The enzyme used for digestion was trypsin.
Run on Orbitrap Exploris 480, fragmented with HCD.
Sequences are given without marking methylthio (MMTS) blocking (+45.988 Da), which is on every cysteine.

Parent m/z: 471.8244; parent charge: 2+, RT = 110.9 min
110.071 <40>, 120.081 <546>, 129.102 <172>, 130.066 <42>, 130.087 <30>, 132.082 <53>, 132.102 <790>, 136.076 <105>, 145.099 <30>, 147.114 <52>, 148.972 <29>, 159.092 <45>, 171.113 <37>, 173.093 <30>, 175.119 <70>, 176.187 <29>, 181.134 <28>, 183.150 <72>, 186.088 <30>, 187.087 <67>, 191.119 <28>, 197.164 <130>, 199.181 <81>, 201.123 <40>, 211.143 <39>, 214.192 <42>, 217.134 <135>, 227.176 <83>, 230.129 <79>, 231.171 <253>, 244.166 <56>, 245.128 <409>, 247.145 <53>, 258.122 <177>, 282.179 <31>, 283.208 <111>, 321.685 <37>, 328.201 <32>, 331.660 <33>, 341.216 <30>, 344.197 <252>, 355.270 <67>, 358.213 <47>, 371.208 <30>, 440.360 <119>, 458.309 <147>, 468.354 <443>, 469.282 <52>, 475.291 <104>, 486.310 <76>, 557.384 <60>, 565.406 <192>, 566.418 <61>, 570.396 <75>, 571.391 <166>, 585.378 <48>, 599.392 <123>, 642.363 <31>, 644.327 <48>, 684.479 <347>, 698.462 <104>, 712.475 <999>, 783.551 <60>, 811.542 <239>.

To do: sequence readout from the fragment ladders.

A neutral mass of 941.634 Da follows from the precursor at m/z 471.8244 with charge 2+.

The y ions, taken from the C-terminus, build up from water plus a proton (19.018):
y1 132.102: +113.084 = L/I
y2 231.171: +99.069 = V
y4 475.291: +244.120 = perhaps F + P, or L/I + M (order unknown)
Spacing between the final y ion and MH+: 467.35 = an unassigned stretch

b ladder from the N-terminus, baseline proton = 1.007:
b ion 355.270: +354.263 = an unassigned stretch
b ion 468.354: +113.084 = L/I
b ion 565.406: +97.052 = P
b ion 712.475: +147.069 = F
b ion 811.542: +99.067 = V
MH+ minus water minus the last b ion: 113.09 = L/I

Result: [354.263 Da]LPFVL, incomplete where a mass is shown. Each L may be isoleucine.

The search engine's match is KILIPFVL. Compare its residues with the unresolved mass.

354.263: KIL, 354.263 by calculation
Peptide mass: 941.631 Da (calculated).

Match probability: 95%
Fragment annotation: 712.475 [b6] | 132.102 [y1] | 120.081 [F immonium] | 468.354 [b4] | 245.128 [internal PF] | 684.479 [a6] | 231.171 [y2] | 344.197 [internal PFV] | 811.542 [b7] | 565.406 [b5] | 217.134 [internal PF-CO] | 440.360 [a4] | 283.208 [b5²⁺] | 475.291 [y4] | 227.176 [internal IL] | 199.181 [internal IL-CO] | 183.150 [internal IP-CO] | 355.270 [b3] | 783.551 [a7] | 247.145 [internal FV] | 358.213 [internal IPF] | 214.192 [a2] | 211.143 [internal IP]